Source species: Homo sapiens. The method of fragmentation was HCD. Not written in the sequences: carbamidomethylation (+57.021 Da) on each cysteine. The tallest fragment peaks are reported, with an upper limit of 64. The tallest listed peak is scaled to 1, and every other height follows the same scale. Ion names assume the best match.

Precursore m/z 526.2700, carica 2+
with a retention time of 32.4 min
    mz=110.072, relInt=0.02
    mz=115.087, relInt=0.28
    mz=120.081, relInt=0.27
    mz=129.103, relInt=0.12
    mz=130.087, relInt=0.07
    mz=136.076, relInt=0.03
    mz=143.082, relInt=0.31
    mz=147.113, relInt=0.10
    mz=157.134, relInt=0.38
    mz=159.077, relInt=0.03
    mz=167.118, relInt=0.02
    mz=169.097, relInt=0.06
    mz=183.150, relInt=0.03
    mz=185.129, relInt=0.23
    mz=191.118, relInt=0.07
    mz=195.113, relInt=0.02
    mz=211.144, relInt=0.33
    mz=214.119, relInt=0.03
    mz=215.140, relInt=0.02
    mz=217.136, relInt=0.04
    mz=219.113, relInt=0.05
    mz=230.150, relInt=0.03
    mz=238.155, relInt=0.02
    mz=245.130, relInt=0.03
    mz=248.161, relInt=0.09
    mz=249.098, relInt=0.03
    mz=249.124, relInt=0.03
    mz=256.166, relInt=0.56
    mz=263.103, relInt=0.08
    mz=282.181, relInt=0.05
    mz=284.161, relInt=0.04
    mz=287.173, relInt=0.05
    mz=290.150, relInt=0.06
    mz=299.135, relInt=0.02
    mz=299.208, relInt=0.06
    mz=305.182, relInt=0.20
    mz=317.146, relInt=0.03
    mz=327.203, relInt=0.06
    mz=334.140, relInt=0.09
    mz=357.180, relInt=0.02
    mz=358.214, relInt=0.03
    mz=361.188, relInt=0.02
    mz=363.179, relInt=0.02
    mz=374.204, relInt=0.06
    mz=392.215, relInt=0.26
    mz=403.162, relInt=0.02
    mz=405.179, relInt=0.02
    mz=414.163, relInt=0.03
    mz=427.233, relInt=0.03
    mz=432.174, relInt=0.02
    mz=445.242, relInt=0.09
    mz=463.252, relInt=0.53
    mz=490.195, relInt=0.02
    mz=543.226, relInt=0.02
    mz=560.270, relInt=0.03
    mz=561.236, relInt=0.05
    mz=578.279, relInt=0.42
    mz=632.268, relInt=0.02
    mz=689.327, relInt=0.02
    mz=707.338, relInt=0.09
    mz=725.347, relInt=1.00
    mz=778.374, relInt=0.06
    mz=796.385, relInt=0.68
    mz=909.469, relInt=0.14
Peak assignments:
- y1 +K, 147.11
- y2 +T, 248.16
- y3 +G, 305.18
- y4 +S, 392.22
- y5 +A, 463.25
- y6 +D, 578.28
- y7 +F, 725.35
- y7(2+), 363.18
- y8 +A, 796.39
- y9 +L, 909.47
- b2 +AA, 143.08
- b3 +L, 256.17
- b4 +A, 327.20
- y1-H2O, 129.10
- y1-NH3, 130.09
- y2-H2O, 230.15
- y3-H2O, 287.17
- y4-H2O, 374.20
- y5-H2O, 445.24
- y6-H2O, 560.27
- y7-H2O, 707.34
- y8-H2O, 778.37
- b3-H2O, 238.16
- a2, 115.09
- a4, 299.21
- internal-AL-CO, 157.13
- internal-AS, 159.08
- internal-AL, 185.13
- internal-AF-CO, 191.12
- internal-AF, 219.11
- internal-FD, 263.10
- internal-ASGT, 317.15
- internal-AFD, 334.14
- internal-AFDA, 405.18
- immonium F, 120.08
Ranked matches:
1) AALAFDASGTK (0.90)
Molecular formula: C46H74N12O16
Protein match: WD repeat domain phosphoinositide-interacting protein 2 (WIPI2, Q9Y4P8)
Protein positions: 206-216
Species: Homo sapiens
Measured neutral mass: 1050.525 Da